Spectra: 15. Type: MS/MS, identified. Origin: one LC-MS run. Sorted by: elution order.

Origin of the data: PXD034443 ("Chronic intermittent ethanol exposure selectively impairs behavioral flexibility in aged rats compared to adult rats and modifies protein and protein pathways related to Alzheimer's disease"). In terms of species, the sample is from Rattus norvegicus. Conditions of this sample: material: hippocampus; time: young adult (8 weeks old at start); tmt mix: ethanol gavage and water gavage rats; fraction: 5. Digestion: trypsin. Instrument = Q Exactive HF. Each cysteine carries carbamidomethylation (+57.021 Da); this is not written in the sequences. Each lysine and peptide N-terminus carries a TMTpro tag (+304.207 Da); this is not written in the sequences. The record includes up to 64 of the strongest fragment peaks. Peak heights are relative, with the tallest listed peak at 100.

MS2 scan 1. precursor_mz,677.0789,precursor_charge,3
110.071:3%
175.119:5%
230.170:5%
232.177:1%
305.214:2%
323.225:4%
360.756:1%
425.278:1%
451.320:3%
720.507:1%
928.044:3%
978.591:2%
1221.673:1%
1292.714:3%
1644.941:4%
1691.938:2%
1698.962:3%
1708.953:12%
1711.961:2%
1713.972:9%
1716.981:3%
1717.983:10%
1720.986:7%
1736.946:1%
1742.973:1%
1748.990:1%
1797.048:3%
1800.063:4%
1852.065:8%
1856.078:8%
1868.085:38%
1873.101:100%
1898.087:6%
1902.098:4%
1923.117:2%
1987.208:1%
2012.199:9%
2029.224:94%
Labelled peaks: 175.119: y1+; 305.214: tag ion; 360.756: y3++; 425.278: y4++; 720.507: y3+; 978.591: y5+; 1221.673: y7+; 1292.714: y8+; 2029.224: parent+
Leading candidate: KANEEELKR (0.90)
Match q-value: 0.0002
Taxon: Rattus norvegicus

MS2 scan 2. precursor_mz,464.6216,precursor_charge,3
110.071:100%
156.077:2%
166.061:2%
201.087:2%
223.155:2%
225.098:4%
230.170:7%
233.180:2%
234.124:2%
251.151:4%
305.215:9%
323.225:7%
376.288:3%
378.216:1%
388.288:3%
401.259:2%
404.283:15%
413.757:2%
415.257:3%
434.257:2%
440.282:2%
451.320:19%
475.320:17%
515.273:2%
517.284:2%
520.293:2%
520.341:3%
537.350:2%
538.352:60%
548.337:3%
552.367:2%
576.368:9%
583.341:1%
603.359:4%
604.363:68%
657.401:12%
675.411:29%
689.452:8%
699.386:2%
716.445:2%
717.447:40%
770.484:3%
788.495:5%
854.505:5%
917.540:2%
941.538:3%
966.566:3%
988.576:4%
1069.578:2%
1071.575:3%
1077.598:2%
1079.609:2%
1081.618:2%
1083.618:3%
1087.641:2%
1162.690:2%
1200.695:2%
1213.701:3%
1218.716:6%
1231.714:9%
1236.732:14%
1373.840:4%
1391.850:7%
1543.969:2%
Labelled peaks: 110.071: Imm-H; 201.087: int AE; 223.155: int LH-CO; 225.098: int HS; 251.151: int LH; 305.215: tag ion; 376.288: a1+; 404.283: b1+; 451.320: y1+; 475.320: b2+; 520.341: y2-H2O+; 538.352: y2+; 576.368: a3+; 604.363: b3+; 657.401: y3-H2O+; 675.411: y3+; 689.452: a4+; 717.447: b4+; 770.484: y4-H2O+; 788.495: y4+; 854.505: b5+; 917.540: y5+; 941.538: b6+; 988.576: y6+; 1391.850: parent+
Leading candidate: VAELHSK (0.99)
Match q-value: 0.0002
Taxon: Rattus norvegicus

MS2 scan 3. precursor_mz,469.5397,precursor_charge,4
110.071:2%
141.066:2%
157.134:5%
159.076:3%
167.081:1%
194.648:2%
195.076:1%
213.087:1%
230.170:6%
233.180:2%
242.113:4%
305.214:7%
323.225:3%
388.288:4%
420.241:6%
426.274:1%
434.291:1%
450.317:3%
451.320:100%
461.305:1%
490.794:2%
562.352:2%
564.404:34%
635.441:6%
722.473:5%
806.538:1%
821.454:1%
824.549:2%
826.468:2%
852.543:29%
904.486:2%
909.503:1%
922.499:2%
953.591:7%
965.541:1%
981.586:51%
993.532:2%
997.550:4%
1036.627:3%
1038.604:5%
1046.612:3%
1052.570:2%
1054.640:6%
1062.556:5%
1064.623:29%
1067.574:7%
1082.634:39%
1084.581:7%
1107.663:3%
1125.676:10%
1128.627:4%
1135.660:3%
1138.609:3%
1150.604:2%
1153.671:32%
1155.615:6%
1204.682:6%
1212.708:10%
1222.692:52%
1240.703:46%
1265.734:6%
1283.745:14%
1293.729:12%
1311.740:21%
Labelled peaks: 141.066: int AS-H2O; 159.076: int AS; 305.214: tag ion; 420.241: b1+; 434.291: y1-NH3+; 451.320: y1+; 562.352: int KE; 564.404: y2+; 635.441: y3+; 722.473: y4+; 824.549: a2+; 852.543: b2+; 953.591: a3+; 981.586: b3+; 1054.640: a4+; 1064.623: b4-H2O+; 1082.634: b4+; 1125.676: a5+; 1135.660: b5-H2O+; 1153.671: b5+; 1212.708: a6+; 1222.692: b6-H2O+; 1240.703: b6+; 1283.745: a7+; 1293.729: b7-H2O+; 1311.740: b7+
Leading candidate: DKETASAIK (0.99)
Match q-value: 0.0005
Taxon: Rattus norvegicus

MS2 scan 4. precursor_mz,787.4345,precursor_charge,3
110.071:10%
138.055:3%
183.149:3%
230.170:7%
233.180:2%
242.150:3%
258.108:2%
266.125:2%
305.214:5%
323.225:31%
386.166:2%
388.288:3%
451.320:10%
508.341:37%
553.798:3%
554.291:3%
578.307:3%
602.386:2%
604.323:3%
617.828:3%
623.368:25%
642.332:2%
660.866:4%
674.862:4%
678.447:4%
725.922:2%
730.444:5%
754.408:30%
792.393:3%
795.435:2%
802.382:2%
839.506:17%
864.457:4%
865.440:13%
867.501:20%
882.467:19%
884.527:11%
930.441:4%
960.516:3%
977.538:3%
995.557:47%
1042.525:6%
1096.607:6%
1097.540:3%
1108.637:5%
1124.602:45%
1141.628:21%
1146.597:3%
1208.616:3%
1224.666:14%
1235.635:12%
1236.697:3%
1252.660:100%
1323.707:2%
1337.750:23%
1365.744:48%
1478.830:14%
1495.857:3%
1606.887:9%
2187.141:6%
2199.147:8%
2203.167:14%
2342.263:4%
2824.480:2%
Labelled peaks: 110.071: Imm-H; 242.150: int QI; 258.108: int QE; 266.125: int QH; 305.214: tag ion; 386.166: int QEQ; 451.320: y1+; 508.341: y2+; 553.798: b7-H2O++; 554.291: b7-NH3++; 602.386: b3+; 617.828: b8-H2O++; 674.862: b9-NH3++; 730.444: b4+; 795.435: b11-NH3++; 839.506: a5+; 864.457: y5-NH3+; 867.501: b5+; 995.557: b6+; 1096.607: a7+; 1124.602: b7+; 1224.666: a8+; 1235.635: b8-NH3+; 1252.660: b8+; 1337.750: a9+; 1365.744: b9+; 1478.830: b10+; 1606.887: b11+
Leading candidate: PLSQHQEQILQMNGK isolated at M+1 (0.90)

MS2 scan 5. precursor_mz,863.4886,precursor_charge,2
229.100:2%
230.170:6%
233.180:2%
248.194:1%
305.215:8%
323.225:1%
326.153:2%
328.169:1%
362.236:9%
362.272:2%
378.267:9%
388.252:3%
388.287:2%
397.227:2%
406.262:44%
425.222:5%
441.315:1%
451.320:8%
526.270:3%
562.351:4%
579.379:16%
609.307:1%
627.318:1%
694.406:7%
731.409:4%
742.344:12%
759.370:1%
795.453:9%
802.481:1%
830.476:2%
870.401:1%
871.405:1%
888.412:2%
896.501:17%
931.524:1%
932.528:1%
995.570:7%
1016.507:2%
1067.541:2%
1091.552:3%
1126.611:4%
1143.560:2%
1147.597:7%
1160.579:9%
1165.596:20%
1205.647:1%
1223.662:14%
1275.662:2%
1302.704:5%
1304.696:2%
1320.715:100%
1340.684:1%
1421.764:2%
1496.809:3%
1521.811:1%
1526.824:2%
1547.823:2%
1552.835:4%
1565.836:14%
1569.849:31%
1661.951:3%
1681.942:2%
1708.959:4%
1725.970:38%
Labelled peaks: 229.100: int PM; 305.215: tag ion; 326.153: int PPM; 328.169: int PMV; 378.267: a1+; 406.262: b1+; 425.222: int PPMV; 451.320: y1+; 526.270: int PPMVT; 562.351: y2-NH3+; 579.379: y2+; 627.318: int PPMVTT; 694.406: y3+; 731.409: b4+; 795.453: y4+; 802.481: a5+; 830.476: b5+; 896.501: y5+; 931.524: b6+; 995.570: y6+; 1126.611: y7+; 1147.597: b8+; 1205.647: y8-H2O+; 1223.662: y8+; 1275.662: b9+; 1302.704: y9-H2O+; 1320.715: y9+; 1725.970: parent+
Leading candidate: TPPMVTTDQK (0.99)
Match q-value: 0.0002
Taxon: Rattus norvegicus

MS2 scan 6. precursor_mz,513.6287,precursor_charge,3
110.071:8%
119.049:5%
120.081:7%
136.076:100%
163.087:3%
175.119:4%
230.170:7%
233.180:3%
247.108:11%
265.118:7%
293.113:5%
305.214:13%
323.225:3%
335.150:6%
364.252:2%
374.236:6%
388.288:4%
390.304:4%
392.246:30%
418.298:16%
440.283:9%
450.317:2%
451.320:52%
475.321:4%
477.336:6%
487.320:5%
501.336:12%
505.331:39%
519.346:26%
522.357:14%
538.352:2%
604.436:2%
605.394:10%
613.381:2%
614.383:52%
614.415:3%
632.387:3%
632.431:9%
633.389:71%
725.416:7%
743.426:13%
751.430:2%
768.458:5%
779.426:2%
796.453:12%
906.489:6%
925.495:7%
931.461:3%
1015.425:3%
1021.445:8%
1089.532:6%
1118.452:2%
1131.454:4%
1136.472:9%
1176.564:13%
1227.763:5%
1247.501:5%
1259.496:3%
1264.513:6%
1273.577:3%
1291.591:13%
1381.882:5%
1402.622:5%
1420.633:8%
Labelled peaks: 136.076: Imm-Y; 265.118: int YE-CO; 293.113: int YE; 305.214: tag ion; 364.252: a1+; 392.246: b1+; 451.320: y1+; 477.336: a2+; 487.320: b2-H2O+; 505.331: b2+; 605.394: a3+; 614.383: y2+; 633.389: b3+; 725.416: y3-H2O+; 743.426: y3+; 768.458: a4+; 779.426: b4-NH3+; 796.453: b4+; 906.489: y4+; 925.495: b5+
Leading candidate: SLQYEYK (0.99)
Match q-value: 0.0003

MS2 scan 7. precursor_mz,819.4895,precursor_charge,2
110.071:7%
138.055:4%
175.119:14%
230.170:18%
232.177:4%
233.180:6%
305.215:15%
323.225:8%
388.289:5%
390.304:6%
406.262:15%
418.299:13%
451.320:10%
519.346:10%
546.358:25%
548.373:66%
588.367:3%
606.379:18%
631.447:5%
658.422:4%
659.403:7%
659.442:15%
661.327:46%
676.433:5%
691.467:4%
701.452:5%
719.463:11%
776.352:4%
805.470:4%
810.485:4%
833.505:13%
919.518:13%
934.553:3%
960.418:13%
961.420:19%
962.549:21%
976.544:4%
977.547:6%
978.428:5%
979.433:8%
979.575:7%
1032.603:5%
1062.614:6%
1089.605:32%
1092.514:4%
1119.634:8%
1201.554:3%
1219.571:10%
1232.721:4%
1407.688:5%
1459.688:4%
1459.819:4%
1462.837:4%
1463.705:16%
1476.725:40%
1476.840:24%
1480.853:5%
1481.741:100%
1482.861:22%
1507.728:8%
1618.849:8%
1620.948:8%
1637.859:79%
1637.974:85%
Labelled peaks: 305.215: tag ion; 406.262: b1+; 451.320: y1+; 519.346: b2+; 548.373: y2+; 588.367: b3-H2O+; 606.379: b3+; 658.422: y3-H2O+; 659.403: y3-NH3+; 676.433: y3+; 691.467: a4+; 701.452: b4-H2O+; 719.463: b4+; 805.470: y4+; 810.485: parent-H2O++; 833.505: b5+; 919.518: y5+; 934.553: a6+; 962.549: b6+; 1032.603: y6+; 1119.634: y7+; 1232.721: y8+; 1637.974: parent+
Leading candidate: TLSINEQPK (0.99)
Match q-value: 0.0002
Taxon: Rattus norvegicus

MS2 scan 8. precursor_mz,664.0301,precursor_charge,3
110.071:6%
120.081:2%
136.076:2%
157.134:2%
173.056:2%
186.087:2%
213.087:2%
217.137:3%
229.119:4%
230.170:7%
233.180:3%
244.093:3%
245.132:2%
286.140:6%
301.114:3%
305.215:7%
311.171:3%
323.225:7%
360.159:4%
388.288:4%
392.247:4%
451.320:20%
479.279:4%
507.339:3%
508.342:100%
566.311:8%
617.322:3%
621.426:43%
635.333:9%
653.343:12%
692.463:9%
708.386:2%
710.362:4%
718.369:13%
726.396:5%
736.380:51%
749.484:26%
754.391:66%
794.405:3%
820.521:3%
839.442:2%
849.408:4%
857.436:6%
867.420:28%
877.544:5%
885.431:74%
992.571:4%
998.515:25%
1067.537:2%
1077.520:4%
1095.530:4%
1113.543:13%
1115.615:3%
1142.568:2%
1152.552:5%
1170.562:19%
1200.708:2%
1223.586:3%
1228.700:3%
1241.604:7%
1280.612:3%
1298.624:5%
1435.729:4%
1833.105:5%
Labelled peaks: 173.056: int DG; 186.087: int GAG; 217.137: int ML-CO; 229.119: int LD; 244.093: int DGA; 245.132: int ML; 286.140: int LDG; 301.114: int DGAG; 305.215: tag ion; 360.159: int MLD; 392.247: b1+; 451.320: y1+; 479.279: b2+; 508.342: y2+; 566.311: b3+; 621.426: y3+; 635.333: b4-H2O+; 653.343: b4+; 692.463: y4+; 726.396: a5+; 736.380: b5-H2O+; 749.484: y5+; 754.391: b5+; 820.521: y6+; 857.436: a6+; 867.420: b6-H2O+; 877.544: y7+; 885.431: b6+; 992.571: y8+; 998.515: b7+; 1095.530: b8-H2O+; 1113.543: b8+; 1142.568: a9+; 1152.552: b9-H2O+; 1170.562: b9+; 1223.586: b10-H2O+; 1241.604: b10+; 1280.612: b11-H2O+; 1298.624: b11+
Leading candidate: SSSSTMLDGAGALGK (0.99)
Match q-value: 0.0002
Taxon: Rattus norvegicus

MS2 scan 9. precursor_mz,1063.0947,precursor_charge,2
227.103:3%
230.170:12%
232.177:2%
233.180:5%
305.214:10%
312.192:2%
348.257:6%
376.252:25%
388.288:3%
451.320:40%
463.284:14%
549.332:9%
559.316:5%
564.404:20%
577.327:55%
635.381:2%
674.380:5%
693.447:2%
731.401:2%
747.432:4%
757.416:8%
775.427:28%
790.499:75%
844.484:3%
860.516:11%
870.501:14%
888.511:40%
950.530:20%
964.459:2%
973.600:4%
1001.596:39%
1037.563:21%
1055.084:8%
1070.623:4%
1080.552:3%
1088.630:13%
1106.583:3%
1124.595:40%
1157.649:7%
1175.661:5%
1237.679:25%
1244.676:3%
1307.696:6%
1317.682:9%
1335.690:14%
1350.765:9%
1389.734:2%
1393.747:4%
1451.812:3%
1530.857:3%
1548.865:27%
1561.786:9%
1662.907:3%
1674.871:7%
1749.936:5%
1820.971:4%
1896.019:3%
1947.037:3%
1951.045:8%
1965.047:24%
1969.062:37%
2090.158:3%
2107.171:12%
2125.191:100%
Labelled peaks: 227.103: int PE; 305.214: tag ion; 312.192: int PTL; 348.257: a1+; 376.252: b1+; 451.320: y1+; 463.284: b2+; 549.332: a3+; 559.316: b3-H2O+; 564.404: y2+; 577.327: b3+; 674.380: b4+; 693.447: y3+; 747.432: a5+; 757.416: b5-H2O+; 775.427: b5+; 790.499: y4+; 860.516: a6+; 870.501: b6-H2O+; 888.511: b6+; 950.530: y5+; 973.600: a7+; 1001.596: b7+; 1037.563: y6+; 1070.623: b8-H2O+; 1088.630: b8+; 1106.583: y7-H2O+; 1124.595: y7+; 1157.649: b9-H2O+; 1175.661: b9+; 1237.679: y8+; 1307.696: a10+; 1317.682: b10-H2O+; 1335.690: b10+; 1350.765: y9+; 1451.812: y10+; 1530.857: y11-H2O+; 1548.865: y11+; 1561.786: b12+; 1662.907: y12+; 1674.871: b13+; 1749.936: y13+; 2125.191: parent+
Leading candidate: ASNPTLLSSCPEIK (0.99)
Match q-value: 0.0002
Taxon: Rattus norvegicus

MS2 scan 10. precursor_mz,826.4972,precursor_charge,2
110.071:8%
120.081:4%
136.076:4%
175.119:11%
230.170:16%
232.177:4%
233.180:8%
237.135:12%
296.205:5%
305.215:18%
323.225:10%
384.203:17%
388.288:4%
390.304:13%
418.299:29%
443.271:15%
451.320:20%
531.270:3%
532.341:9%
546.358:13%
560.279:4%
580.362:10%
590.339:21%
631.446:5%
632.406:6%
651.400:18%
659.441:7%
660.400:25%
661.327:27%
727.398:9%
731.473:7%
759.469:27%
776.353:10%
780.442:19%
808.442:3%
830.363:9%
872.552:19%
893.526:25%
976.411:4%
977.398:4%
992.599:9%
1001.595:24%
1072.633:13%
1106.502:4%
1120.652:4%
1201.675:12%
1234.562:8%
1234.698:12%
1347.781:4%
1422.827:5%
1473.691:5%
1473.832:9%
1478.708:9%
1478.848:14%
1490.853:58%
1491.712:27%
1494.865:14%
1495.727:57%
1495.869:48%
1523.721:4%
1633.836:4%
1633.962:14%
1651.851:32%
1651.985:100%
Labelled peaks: 305.215: tag ion; 390.304: a1+; 418.299: b1+; 451.320: y1+; 532.341: b2+; 580.362: y2+; 632.406: a3+; 651.400: y3+; 660.400: b3+; 731.473: a4+; 759.469: b4+; 780.442: y4+; 872.552: b5+; 893.526: y5+; 992.599: y6+; 1001.595: b6+; 1072.633: b7+; 1120.652: y7+; 1201.675: b8+; 1234.698: y8+; 1651.985: parent+
Leading candidate: LNQVLEAEK (0.99)
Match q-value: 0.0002
Taxon: Rattus norvegicus

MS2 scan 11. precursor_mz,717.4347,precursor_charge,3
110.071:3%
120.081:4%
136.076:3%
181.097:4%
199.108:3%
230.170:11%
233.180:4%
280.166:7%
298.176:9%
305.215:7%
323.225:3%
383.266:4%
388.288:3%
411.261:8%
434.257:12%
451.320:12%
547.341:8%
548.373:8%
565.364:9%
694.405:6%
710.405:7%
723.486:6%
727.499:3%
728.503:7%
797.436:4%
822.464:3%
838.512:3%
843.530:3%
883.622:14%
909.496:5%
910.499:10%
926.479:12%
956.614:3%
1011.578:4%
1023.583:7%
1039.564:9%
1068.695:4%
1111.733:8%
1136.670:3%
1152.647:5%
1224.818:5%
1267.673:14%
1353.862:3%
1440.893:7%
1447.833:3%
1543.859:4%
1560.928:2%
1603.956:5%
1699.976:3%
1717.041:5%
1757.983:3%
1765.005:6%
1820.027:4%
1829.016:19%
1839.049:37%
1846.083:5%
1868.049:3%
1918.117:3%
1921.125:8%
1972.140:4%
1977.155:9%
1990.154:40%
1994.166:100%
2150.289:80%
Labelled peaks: 136.076: Imm-Y; 305.215: tag ion; 434.257: b1+; 451.320: y1+; 547.341: b2+; 710.405: b3+; 797.436: b4+; 883.622: y2+; 926.479: b5+; 1039.564: b6+; 1111.733: y4+; 1152.647: b7+; 1224.818: y5+; 1267.673: b8+; 1353.862: y6+; 1440.893: y7+; 1603.956: y8+; 1699.976: b9+; 1717.041: y9+; 2150.289: parent+
Leading candidate: ELYSEILDKK (0.99)
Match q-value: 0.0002
Taxon: Rattus norvegicus

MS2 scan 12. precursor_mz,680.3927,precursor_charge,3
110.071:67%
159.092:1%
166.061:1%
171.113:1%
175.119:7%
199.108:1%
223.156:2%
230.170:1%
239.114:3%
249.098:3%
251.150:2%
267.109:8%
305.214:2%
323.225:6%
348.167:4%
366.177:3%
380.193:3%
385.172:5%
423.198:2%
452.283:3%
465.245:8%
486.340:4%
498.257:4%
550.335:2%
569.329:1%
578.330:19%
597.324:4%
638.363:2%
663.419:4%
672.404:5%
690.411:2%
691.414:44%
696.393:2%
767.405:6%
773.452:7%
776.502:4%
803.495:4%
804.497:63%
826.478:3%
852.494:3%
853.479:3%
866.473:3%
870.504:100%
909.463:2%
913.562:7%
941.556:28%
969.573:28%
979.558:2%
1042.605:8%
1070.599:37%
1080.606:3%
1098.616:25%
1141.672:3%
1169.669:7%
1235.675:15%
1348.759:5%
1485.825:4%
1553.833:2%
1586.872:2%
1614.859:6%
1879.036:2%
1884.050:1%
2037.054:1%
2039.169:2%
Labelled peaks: 110.071: Imm-H; 171.113: int PT-CO; 175.119: y1+; 199.108: int PT; 223.156: int LH-CO; 239.114: int HE-CO; 249.098: int HE-H2O; 251.150: int LH; 267.109: int HE; 305.214: tag ion; 348.167: int HEV-H2O; 366.177: int HEV; 380.193: int LHE; 385.172: int PTGE; 465.245: b1+; 486.340: y4+; 498.257: int PTGEI; 550.335: a2+; 578.330: b2+; 597.324: int PTGEIV; 663.419: a3+; 672.404: y6+; 691.414: b3+; 773.452: y7+; 776.502: a4+; 804.497: b4+; 852.494: y8-H2O+; 853.479: y8-NH3+; 870.504: y8+; 913.562: a5+; 941.556: b5+; 969.573: y9+; 1042.605: a6+; 1070.599: b6+; 1080.606: y10-H2O+; 1098.616: y10+; 1141.672: a7+; 1169.669: b7+; 1235.675: y11+; 1348.759: y12+; 1553.833: b11+; 2039.169: parent+
Leading candidate: CLLLHEVPTGEIVVR (0.99)
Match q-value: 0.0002
Taxon: Rattus norvegicus

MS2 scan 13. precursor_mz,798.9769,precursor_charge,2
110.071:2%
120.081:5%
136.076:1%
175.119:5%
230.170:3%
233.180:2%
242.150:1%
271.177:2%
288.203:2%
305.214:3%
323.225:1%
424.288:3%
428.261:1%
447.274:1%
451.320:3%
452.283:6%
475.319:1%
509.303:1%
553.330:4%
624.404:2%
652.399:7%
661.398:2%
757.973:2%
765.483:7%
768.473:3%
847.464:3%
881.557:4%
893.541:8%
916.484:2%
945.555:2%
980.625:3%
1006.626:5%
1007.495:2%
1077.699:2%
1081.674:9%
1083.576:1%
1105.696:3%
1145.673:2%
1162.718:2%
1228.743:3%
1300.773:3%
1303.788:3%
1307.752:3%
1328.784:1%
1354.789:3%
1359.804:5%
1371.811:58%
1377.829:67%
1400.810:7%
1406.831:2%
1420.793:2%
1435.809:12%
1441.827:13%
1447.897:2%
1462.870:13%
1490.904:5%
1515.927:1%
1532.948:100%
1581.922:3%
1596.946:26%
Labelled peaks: 120.081: Imm-F; 175.119: y1+; 271.177: y2-NH3+; 288.203: y2+; 305.214: tag ion; 424.288: a1+; 428.261: y4-CH4SO+; 452.283: b1+; 553.330: b2+; 624.404: a3+; 652.399: b3+; 765.483: b4+; 768.473: y7-CH4SO+; 881.557: y8-CH4SO+; 893.541: b5+; 945.555: y8+; 980.625: y9-CH4SO+; 1006.626: b6+; 1077.699: a7+; 1081.674: y10-CH4SO+; 1105.696: b7+; 1145.673: y10+; 1162.718: b8+; 1596.946: parent+
Leading candidate: FTVIQLVGM[+15.9949]LR (0.90)
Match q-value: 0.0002

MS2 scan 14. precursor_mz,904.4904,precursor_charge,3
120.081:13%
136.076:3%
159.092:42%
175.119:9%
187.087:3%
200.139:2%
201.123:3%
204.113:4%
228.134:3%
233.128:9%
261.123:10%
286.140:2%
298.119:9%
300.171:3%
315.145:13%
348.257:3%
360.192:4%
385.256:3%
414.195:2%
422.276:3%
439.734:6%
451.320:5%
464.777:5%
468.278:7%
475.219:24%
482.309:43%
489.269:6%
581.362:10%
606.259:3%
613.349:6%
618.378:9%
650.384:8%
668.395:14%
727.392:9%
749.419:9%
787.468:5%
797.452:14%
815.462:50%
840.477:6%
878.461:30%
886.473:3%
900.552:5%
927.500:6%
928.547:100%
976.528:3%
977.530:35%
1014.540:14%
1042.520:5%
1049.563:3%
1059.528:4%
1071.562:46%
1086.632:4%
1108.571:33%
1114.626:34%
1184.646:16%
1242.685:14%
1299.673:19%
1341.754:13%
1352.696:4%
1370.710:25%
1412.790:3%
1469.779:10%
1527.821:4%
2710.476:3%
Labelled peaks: 120.081: Imm-F; 136.076: Imm-Y; 159.092: Imm-W; 175.119: y1+; 200.139: int QV-CO; 201.123: int IS; 228.134: int QV; 286.140: int VAD; 300.171: int LW; 315.145: int WQ; 385.256: y3+; 414.195: int QVAD; 468.278: b1+; 482.309: y4+; 581.362: b2+; 613.349: y5+; 650.384: b3-H2O+; 668.395: b3+; 727.392: y6+; 787.468: a4+; 797.452: b4-H2O+; 815.462: b4+; 840.477: y7+; 900.552: a5+; 927.500: y8+; 928.547: b5+; 1014.540: y9+; 1071.562: y10+; 1086.632: a6+; 1114.626: b6+; 1184.646: y11+; 1242.685: b7+; 1299.673: y12+; 1341.754: b8+; 1352.696: y13-H2O+; 1370.710: y13+; 1412.790: b9+; 1469.779: y14+; 1527.821: b10+
Leading candidate: YISFLWQVADLGSSLNMPPLR (0.99)
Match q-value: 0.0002
Taxon: Rattus norvegicus

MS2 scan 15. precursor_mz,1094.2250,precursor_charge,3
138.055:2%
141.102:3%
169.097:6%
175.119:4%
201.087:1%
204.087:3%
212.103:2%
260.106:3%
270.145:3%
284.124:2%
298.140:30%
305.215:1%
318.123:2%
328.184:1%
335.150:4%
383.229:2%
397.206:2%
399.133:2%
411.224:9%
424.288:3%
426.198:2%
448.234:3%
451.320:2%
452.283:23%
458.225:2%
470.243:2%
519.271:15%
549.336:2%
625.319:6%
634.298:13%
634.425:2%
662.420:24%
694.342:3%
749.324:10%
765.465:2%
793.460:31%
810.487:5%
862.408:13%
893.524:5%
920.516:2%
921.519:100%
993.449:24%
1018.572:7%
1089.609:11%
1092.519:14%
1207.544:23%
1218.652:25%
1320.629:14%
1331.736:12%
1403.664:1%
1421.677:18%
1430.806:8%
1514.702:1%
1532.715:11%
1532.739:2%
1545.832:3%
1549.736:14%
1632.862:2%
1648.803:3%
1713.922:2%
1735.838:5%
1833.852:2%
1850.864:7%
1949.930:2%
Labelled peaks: 141.102: int PA-CO; 169.097: int PA; 175.119: y1+; 201.087: int AE; 260.106: int MQ; 298.140: int PAE; 305.215: tag ion; 318.123: y2-NH3+; 328.184: int LVD; 335.150: y2+; 411.224: int PAEL; 424.288: a1+; 426.198: int QPAE; 448.234: y3+; 452.283: b1+; 458.225: int QTLD; 470.243: int PLMQ; 519.271: y4+; 549.336: b2+; 625.319: int PAELVD; 634.298: y5+; 634.425: a3+; 662.420: b3+; 749.324: y6+; 765.465: a4+; 793.460: b4+; 862.408: y7+; 893.524: a5+; 921.519: b5+; 993.449: y8+; 1018.572: b6+; 1089.609: b7+; 1092.519: y9+; 1207.544: y10+; 1218.652: b8+; 1320.629: y11+; 1331.736: b9+; 1403.664: y12-H2O+; 1421.677: y12+; 1430.806: b10+; 1532.715: y13-NH3+; 1545.832: b11+; 1549.736: y13+; 1632.862: b12+; 1648.803: y14+; 1713.922: b13-H2O+; 1735.838: y15+; 1833.852: y16-NH3+; 1850.864: y16+; 1949.930: y17+
Leading candidate: FPLMQPAELVDSVQTLDVMLDDALCR (0.99)
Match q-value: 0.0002
Taxon: Rattus norvegicus